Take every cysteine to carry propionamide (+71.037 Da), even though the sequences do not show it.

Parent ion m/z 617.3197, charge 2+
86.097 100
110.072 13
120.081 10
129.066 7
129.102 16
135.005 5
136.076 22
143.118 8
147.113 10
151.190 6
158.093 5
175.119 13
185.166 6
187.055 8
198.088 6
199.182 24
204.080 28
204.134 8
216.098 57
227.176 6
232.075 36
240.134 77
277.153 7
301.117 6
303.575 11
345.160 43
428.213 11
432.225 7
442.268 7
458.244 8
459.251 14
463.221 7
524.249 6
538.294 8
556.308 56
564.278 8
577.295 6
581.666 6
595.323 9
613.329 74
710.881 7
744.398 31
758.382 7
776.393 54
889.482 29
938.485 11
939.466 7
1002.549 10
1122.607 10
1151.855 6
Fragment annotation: 147.113 y1 +K, 204.134 y2 +G, 459.251 y5 +PGT, 556.308 y6 +P, 613.329 y7 +G, 776.393 y8 +Y, 889.482 y9 +L, 1002.549 y10 +L, 232.075 b2 +GC, 345.160 b3 +L, 458.244 b4 +L, 129.102 y1-H2O, 538.294 y6-H2O, 595.323 y7-H2O, 758.382 y8-H2O, 204.080 a2, 198.088 int. GTG-H2O, 199.182 int. LL-CO, 216.098 int. GTG, 227.176 int. LL, 277.153 int. LY, 86.097 L/I immonium, 136.076 Y immonium
Leading candidate: GCLLYGPPGTGK
Estimated probability: 99%
Lower-ranked matches: n/a
Modified residues: only the fixed ones; Elemental formula: C55H88N14O16S; Theoretical neutral mass: 1232.6223 Da; Mass error: +2.0 ppm; Intensity explained: 67%; Backbone bonds with an ion: 8 of 11; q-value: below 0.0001; From protein: 26S proteasome regulatory subunit 10B (PSMC6, Q2KIW6); Species: Bos taurus; Measured neutral mass: 1232.625 Da; Order taken from the database: G1-C2, P8-T10

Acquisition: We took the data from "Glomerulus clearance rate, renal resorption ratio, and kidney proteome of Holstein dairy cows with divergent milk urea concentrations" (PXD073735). Sample from Bos taurus. Recorded for this sample: strain: German Holstein; material: kidney cortex and medulla; medium: total mixed ration, 15% crude protein. Protease for the digest: trypsin. Mass spectrometer: Q Exactive HF.